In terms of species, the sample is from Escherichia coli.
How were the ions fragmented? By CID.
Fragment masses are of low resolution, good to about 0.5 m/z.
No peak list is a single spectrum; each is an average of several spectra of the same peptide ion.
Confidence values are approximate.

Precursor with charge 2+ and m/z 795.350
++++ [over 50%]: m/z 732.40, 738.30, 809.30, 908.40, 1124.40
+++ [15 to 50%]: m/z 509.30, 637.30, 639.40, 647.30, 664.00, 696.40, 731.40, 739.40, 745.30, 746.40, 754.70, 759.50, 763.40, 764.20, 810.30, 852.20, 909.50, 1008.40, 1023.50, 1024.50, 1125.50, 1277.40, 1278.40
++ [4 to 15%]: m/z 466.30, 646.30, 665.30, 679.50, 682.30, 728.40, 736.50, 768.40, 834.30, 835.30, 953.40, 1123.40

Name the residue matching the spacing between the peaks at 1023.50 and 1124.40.
The separation is 100.90, consistent with threonine (T) at residue mass 101.05.

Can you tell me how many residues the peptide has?
It has 14 residues.

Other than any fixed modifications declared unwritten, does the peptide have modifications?
Yes: oxidation on M2 and oxidation on M11.

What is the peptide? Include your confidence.
GM(ox)NFTDVATQM(ox)TNK
How sure: 99%

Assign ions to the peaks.
509.30 is y4; 637.30 is y5; 682.30 is b6; 738.30 is y6; 739.40 is y6 M+1; 809.30 is y7; 810.30 is y7 M+1; 834.30 is b8-H2O; 835.30 is b8-NH3; 852.20 is b8; 908.40 is y8; 909.50 is y8 M+1; 953.40 is b9; 1023.50 is y9; 1024.50 is y9 M+1; 1124.40 is y10; 1125.50 is y10 M+1

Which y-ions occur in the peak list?
y4, y5, y6, y7, y8, y9 and y10.

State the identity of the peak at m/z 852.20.
Ion: b8. m/z: 852.20. Corresponds to the first 8 residues (GMNFTDVA), charge 1+.